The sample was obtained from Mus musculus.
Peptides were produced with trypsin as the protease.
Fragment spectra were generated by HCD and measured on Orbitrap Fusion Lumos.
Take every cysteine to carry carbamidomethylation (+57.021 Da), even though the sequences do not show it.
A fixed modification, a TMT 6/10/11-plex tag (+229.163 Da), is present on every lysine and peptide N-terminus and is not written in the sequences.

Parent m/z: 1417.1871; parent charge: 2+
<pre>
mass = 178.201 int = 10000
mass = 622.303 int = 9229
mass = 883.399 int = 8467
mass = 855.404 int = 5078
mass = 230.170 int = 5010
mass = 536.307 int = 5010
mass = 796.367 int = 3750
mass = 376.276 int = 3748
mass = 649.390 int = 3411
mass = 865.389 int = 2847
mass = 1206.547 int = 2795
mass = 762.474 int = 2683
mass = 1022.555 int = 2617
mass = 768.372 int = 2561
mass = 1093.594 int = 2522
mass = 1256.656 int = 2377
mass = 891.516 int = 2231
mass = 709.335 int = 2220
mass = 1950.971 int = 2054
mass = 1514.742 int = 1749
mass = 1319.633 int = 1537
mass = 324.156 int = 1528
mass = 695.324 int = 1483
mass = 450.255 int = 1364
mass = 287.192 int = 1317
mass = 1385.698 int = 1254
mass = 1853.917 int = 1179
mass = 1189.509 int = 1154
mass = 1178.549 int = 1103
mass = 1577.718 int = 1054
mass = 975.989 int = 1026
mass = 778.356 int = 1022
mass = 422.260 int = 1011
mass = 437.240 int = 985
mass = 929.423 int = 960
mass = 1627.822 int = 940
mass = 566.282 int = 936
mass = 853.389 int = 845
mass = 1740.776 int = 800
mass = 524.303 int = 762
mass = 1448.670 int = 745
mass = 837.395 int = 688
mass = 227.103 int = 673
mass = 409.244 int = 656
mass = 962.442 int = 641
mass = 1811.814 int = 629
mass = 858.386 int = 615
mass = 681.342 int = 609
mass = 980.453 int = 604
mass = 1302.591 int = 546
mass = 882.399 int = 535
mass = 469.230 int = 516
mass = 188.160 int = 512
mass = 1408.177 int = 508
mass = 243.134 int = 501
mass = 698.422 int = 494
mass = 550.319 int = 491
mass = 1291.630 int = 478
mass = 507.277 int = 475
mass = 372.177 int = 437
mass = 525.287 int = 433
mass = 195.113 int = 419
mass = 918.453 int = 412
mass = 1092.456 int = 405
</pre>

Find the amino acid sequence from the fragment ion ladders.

Taking the precursor at m/z 1417.1871 with its charge of 2+, we get a neutral mass of 2832.360 Da.

Reading from the C-terminal end, the y series starts at water plus a proton (19.018):
y1 376.276: +357.258 = K(+229.16)
y2 536.307: +160.031 = C(+57.02)
y3 649.390: +113.083 = L/I
y4 762.474: +113.084 = L/I
y5 891.516: +129.042 = E
y6 1022.555: +131.039 = M
y7 1093.594: +71.039 = A
y8 1256.656: +163.062 = Y
y9 1385.698: +129.042 = E
y10 1514.742: +129.044 = E
y11 1627.822: +113.080 = L/I
y13 1853.917: +226.095 = perhaps E + P (order unknown)
y14 1950.971: +97.054 = P
Between the last y ion and the whole peptide (MH+): 882.40 = a gap that this step does not resolve

Here is the b series, read from the N-terminus and starting from a proton (1.007):
b1 287.192: +286.185 = G with the terminal +229.16
b2 450.255: +163.063 = Y
b3 507.277: +57.022 = G
b4 622.303: +115.026 = D
b5 709.335: +87.032 = S
b6 796.367: +87.032 = S
b7 883.399: +87.032 = S
b8 980.453: +97.054 = P
b10 1206.547: +226.094 = perhaps E + P (order unknown)
b11 1319.633: +113.086 = L/I
b12 1448.670: +129.037 = E
b13 1577.718: +129.048 = E
b14 1740.776: +163.058 = Y
b15 1811.814: +71.038 = A

Partial sequence: GYGDSSSP<gap 226.094>LEEYAMELLCK. I and L are not distinguished.

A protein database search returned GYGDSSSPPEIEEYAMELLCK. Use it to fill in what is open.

Gap 226.094 -> PE (226.095)
Its calculated mass is 2832.360 Da, and the precursor gives 2832.360.

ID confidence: 99%
Peak assignments: 622.303 (b(4)), 883.399 (b(7)), 855.404 (a(7)), 230.170 (tag ion), 536.307 (y(2)), 796.367 (b(6)), 376.276 (y(1)), 649.390 (y(3)), 865.389 (b(7)-H2O), 1206.547 (b(10)), 762.474 (y(4)), 1022.555 (y(6)), 768.372 (a(6)), 1093.594 (y(7)), 1256.656 (y(8)), 891.516 (y(5)), 709.335 (b(5)), 1950.971 (y(14)), 1514.742 (y(10)), 1319.633 (b(11)), 324.156 (internal PPE), 695.324 (internal PPEIEE), 450.255 (b(2)), 287.192 (b(1)), 1385.698 (y(9)), 1853.917 (y(13)), 1178.549 (a(10)), 1577.718 (b(13)), 975.989 (y(14)++), 778.356 (b(6)-H2O), 422.260 (a(2)), 437.240 (internal PPEI), 1627.822 (y(11)), 566.282 (internal PPEIE), 1740.776 (b(14)), 1448.670 (b(12)), 227.103 (internal PE), 962.442 (b(8)-H2O), 1811.814 (b(15)), 681.342 (a(5)), 980.453 (b(8)), 469.230 (internal PEIE), 1408.177 (precursor-H2O++), 243.134 (internal EI), 1291.630 (a(11)), 507.277 (b(3)), 372.177 (internal EIE), 195.113 (internal PP), 918.453 (y(13)-H2O++)